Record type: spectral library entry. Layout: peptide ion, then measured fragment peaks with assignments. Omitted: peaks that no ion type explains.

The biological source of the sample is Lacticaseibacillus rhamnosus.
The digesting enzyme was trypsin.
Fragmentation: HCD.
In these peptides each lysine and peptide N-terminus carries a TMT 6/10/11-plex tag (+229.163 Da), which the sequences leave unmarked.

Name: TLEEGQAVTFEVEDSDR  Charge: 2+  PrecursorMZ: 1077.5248
175.119; 99 <y_1+> / 230.170; 56 <intact tag> / 331.218; 47 <b_1+>
377.177; 100 <y_3+> / 492.205; 45 <y_4+> / 573.345; 77 <b_3+>
702.388; 53 <b_4+> / 887.469; 34 <b_6+> / 958.509; 37 <b_7+>
1057.566; 46 <b_8+> / 1068.527; 41 <precursor-H2O++> / 1069.021; 89 <precursor-NH3++>
1097.477; 43 <y_9+> / 1710.756; 38 <y_15+> / 1777.862; 36 <b_14+>
1823.837; 40 <y_16+> / 1979.916; 51 <b_16+>
Match probability: 99%

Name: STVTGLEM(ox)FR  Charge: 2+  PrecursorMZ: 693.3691
120.081; 2 <imm(F)> / 158.092; 1 <y_1-NH3+> / 175.119; 4 <y_1+>
230.170; 4 <intact tag> / 305.161; 2 <y_2-NH3+> / 317.202; 2 <b_1+>
322.187; 1 <y_2+> / 405.225; 3 <y_3-CH4SO+> / 418.250; 2 <b_2+>
489.321; 1 <a_3+> / 517.319; 2 <b_3+> / 661.369; 100 <precursor-CH4SO++>
675.387; 4 <b_5+> / 684.363; 2 <precursor-H2O++> / 760.476; 1 <a_6+>
788.471; 3 <b_6+> / 805.422; 1 <y_7-CH4SO+> / 889.521; 2 <a_7+>
917.514; 5 <b_7+> / 1000.551; 2 <b_8-CH4SO+> / 1005.534; 2 <y_9-CH4SO+>
Match probability: 99%